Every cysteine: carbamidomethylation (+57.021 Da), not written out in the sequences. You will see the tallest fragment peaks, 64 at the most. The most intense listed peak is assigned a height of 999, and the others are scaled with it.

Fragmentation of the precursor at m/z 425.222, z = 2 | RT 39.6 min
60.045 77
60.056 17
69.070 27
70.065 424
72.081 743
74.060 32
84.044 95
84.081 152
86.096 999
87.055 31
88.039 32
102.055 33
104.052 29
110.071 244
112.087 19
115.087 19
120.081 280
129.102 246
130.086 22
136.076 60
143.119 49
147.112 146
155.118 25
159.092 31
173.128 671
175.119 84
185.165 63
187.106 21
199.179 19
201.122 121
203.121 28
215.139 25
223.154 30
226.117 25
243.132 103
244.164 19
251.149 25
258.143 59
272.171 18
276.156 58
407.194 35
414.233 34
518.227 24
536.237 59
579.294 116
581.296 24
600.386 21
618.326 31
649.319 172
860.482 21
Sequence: SLLEMEK - confident
Modifications: none
Order taken from the database: S1-L2
Labelled peaks: 60.045 is a1, 84.044 is E-H2O immonium, 84.081 is K-NH3 immonium, 86.096 is L/I immonium, 102.055 is E immonium, 104.052 is M immonium, 129.102 is y1-H2O, 130.086 is y1-NH3, 147.112 is y1, 173.128 is a2, 201.122 is b2, 215.139 is internal-LE-CO, 243.132 is internal-LE, 258.143 is y2-H2O, 276.156 is y2, 407.194 is y3, 518.227 is y4-H2O, 536.237 is y4, 649.319 is y5

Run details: Sampled organism(s): Homo sapiens. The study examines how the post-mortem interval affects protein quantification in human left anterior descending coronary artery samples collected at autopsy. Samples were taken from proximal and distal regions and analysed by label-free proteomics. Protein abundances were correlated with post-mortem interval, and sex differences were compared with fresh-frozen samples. Sample conditions: material: left anterior descending coronary artery, proximal segment. Protease used: trypsin. Run on Q Exactive HF, fragmented with HCD.